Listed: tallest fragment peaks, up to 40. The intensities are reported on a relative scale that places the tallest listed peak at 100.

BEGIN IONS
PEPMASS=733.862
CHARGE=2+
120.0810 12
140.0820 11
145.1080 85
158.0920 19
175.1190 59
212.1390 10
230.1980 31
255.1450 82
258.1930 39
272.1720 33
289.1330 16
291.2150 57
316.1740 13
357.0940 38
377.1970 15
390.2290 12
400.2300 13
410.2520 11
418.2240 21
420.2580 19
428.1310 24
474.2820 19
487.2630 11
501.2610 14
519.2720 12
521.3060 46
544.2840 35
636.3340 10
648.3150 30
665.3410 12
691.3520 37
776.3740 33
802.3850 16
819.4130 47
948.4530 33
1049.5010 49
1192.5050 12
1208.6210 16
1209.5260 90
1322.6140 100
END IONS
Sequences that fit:
  [iTRAQ4plex]-LC[Carbamidomethyl]TEQFGSGAPR - 99%
Modifications: an iTRAQ 4-plex tag on the N-terminus and carbamidomethylation on C2
Calculated monoisotopic mass: 1465.7105 Da
Bonds covered: 10 of 11
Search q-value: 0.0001
Source protein: RUS family member 1 (Rusf1, Q91W34)
Position in protein: 11-22
Protein's organism: Mus musculus
Observed mass: 1465.709 Da
Marked peaks: 120.0810 imm(F) | 145.1080 whole tag | 158.0920 y1-NH3 | 175.1190 y1 | 230.1980 a1 | 255.1450 y2-NH3 | 258.1930 b1 | 272.1720 y2 | 390.2290 a2 | 400.2300 y4 | 418.2240 b2 | 487.2630 y5 | 501.2610 b3-H2O | 519.2720 b3 | 544.2840 y6 | 648.3150 b4 | 691.3520 y7 | 776.3740 b5 | 802.3850 y8-NH3 | 819.4130 y8 | 948.4530 y9 | 1049.5010 y10 | 1192.5050 y11-NH3 | 1209.5260 y11

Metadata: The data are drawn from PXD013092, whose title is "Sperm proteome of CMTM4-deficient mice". The sample derives from Mus musculus. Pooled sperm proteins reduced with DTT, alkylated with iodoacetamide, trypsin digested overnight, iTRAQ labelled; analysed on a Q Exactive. Peptides were produced with trypsin as the protease. Which instrument? Q Exactive.